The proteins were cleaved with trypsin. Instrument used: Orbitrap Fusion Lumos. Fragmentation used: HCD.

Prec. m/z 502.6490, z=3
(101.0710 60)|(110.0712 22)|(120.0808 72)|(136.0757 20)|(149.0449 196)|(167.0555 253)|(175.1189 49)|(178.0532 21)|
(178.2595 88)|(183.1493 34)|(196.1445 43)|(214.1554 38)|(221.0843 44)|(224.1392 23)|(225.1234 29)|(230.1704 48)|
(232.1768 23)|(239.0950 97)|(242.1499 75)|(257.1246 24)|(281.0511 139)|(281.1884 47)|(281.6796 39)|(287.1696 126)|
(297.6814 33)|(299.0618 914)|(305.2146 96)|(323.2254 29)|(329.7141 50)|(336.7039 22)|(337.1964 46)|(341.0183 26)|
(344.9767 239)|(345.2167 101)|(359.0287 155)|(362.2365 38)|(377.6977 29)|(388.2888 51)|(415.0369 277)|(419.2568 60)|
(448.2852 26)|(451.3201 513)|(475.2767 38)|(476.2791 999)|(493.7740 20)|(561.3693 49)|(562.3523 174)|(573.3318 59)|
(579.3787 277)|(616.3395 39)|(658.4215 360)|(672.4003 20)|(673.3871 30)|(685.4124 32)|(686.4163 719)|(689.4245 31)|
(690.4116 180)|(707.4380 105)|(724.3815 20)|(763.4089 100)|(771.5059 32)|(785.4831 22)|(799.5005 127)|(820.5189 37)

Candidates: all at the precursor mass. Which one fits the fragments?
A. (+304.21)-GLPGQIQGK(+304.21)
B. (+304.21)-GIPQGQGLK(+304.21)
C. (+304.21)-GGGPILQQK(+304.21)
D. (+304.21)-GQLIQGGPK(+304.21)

Choice C, (+304.21)-GGGPILQQK(+304.21). Compare the matched b and y ions: 2 for A, 2 for B, 10 for C and 2 for D.

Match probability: 99%
Ion assignments:
101.0710,imm Q
214.1554,internal LQ-CO
242.1499,internal LQ
257.1246,internal QQ
281.6796,y2-NH3++
305.2146,intact tag
362.2365,b1
419.2568,b2
448.2852,a3
451.3201,y1
476.2791,b3
561.3693,y2-H2O
562.3523,y2-NH3
573.3318,b4
579.3787,y2
658.4215,a5
686.4163,b5
689.4245,y3-H2O
690.4116,y3-NH3
707.4380,y3
771.5059,a6
799.5005,b6
820.5189,y4